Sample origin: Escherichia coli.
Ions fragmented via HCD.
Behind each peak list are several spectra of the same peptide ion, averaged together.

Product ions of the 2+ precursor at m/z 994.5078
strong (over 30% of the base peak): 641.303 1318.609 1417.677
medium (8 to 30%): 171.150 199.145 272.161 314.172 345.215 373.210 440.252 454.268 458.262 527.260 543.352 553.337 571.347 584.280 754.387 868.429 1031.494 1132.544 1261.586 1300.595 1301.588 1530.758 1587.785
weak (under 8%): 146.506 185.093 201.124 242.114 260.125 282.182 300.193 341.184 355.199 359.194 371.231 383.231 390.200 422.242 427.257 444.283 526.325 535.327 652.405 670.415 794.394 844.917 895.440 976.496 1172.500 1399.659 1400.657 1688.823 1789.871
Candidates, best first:
- VVTTGLVGETYNIGGHNEK (prob. 99%)
Mods: none; Calculated mass: 1987.0011 Da; Backbone bonds with an ion: 15 of 18
Explained peaks:
| m/z | ion |
|---|---|
| 171.150 | a2 |
| 199.145 | b2 |
| 201.124 | internal-VT |
| 242.114 | internal-TTG-H2O |
| 260.125 | internal-TTG |
| 272.161 | internal-TGL |
| 282.182 | b3-H2O |
| 300.193 | b3 |
| 359.194 | internal-VTTG |
| 371.231 | internal-TGLV |
| 373.210 | internal-TTGL |
| 383.231 | b4-H2O |
| 390.200 | y3 |
| 440.252 | b5-H2O |
| 458.262 | b5 |
| 527.260 | y4 |
| 543.352 | a6 |
| 553.337 | b6-H2O |
| 571.347 | b6 |
| 584.280 | y5 |
| 641.303 | y6 |
| 652.405 | b7-H2O |
| 670.415 | b7 |
| 754.387 | y7 |
| 794.394 | y15^2 |
| 844.917 | y16^2 |
| 868.429 | y8 |
| 895.440 | y17^2 |
| 1031.494 | y9 |
| 1132.544 | y10 |
| 1261.586 | y11 |
| 1300.595 | y12-H2O |
| 1301.588 | y12-NH3 |
| 1318.609 | y12 |
| 1399.659 | y13-H2O |
| 1400.657 | y13-NH3 |
| 1417.677 | y13 |
| 1530.758 | y14 |
| 1587.785 | y15 |
| 1688.823 | y16 |
| 1789.871 | y17 |